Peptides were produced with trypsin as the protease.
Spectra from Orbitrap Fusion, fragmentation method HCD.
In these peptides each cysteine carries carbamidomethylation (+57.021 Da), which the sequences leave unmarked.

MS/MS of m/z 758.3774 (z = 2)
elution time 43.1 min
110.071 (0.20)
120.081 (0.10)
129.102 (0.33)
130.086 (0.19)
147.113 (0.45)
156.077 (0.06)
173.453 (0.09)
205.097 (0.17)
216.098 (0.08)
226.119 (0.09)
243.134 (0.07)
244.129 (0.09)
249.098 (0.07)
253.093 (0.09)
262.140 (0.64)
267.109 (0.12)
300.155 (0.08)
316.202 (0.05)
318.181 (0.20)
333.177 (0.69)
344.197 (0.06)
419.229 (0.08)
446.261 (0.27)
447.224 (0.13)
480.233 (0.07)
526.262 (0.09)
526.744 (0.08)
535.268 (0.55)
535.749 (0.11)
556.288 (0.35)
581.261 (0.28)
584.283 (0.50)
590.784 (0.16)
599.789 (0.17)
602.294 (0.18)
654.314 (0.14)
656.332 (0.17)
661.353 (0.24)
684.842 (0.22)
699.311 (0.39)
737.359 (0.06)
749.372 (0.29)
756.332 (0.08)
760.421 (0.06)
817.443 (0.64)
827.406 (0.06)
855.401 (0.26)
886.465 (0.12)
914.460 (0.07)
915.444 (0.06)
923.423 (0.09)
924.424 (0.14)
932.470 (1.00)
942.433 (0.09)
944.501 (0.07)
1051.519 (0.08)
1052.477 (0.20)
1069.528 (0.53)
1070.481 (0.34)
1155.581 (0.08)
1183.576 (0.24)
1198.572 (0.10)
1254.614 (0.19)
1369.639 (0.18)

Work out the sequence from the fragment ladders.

Precursor: m/z 758.3774; charge: 2+; neutral mass: 1514.740 Da.

y series | from C-terminus | start H2O + H+ (19.018):
y1 147.113: +128.095 = K
y2 262.140: +115.027 = D
y3 333.177: +71.037 = A
y4 446.261: +113.084 = L/I
y6 661.353: +215.092 = maybe N + T, or Q + S; order not shown
y7 760.421: +99.068 = V
y8 817.443: +57.022 = G
y9 932.470: +115.027 = maybe D
y10 1069.528: +137.058 = H
y11 1198.572: +129.044 = E
Gap from the last y ion to MH+: 317.18 = residues not identified by this step

b ions in order from the N-terminus, measured from a proton (1.007):
b2 205.097: +204.090 = maybe F + G; order not shown
b3 318.181: +113.084 = L/I
b4 447.224: +129.043 = E
b5 584.283: +137.059 = H
b6 699.311: +115.028 = maybe D
b7 756.332: +57.021 = G
b8 855.401: +99.069 = V
b9 942.433: +87.032 = S
b11 1183.576: +241.143 = maybe L/I + Q; order not shown
b12 1254.614: +71.038 = A
b13 1369.639: +115.025 = D
Subtract the last b ion from the whole peptide (MH+, less water): 128.10 = K

Joining the ladders at b 942.433 and y 446.261: 128.06 = Q

Partial sequence: {204.090}LEH{115.028}GVSQLADK. Each L may be isoleucine.

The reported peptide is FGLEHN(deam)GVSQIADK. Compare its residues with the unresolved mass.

Gap 204.090 -> FG (204.090)
Gap 115.028 -> N(deam) (115.027)
Its calculated mass is 1514.737 Da, and the precursor gives 1514.740.

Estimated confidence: confident
Assigned peaks:
m/z 110.071: imm(H)
m/z 120.081: imm(F)
m/z 129.102: y1-H2O
m/z 130.086: y1-NH3
m/z 147.113: y1
m/z 205.097: b2
m/z 216.098: internal-SQ
m/z 243.134: internal-LE
m/z 244.129: y2-H2O
m/z 249.098: internal-EH-H2O
m/z 253.093: internal-HN(deam)
m/z 262.140: y2
m/z 267.109: internal-EH
m/z 300.155: internal-GLE
m/z 318.181: b3
m/z 333.177: y3
m/z 419.229: a4
m/z 446.261: y4
m/z 447.224: b4
m/z 526.262: y10-H2O++
m/z 526.744: b10-H2O++
m/z 535.268: y10++
m/z 535.749: b10++
m/z 556.288: a5
m/z 584.283: b5
m/z 590.784: y11-H2O++
m/z 599.789: y11++
m/z 656.332: y12++
m/z 661.353: y6
m/z 684.842: y13++
m/z 699.311: b6
m/z 749.372: parent-H2O++
m/z 756.332: b7
m/z 760.421: y7
m/z 817.443: y8
m/z 827.406: a8
m/z 855.401: b8
m/z 914.460: y9-H2O
m/z 915.444: y9-NH3
m/z 924.424: b9-H2O
m/z 932.470: y9
m/z 942.433: b9
m/z 1051.519: y10-H2O
m/z 1052.477: b10-H2O
m/z 1069.528: y10
m/z 1155.581: a11
m/z 1183.576: b11
m/z 1198.572: y11
m/z 1254.614: b12
m/z 1369.639: b13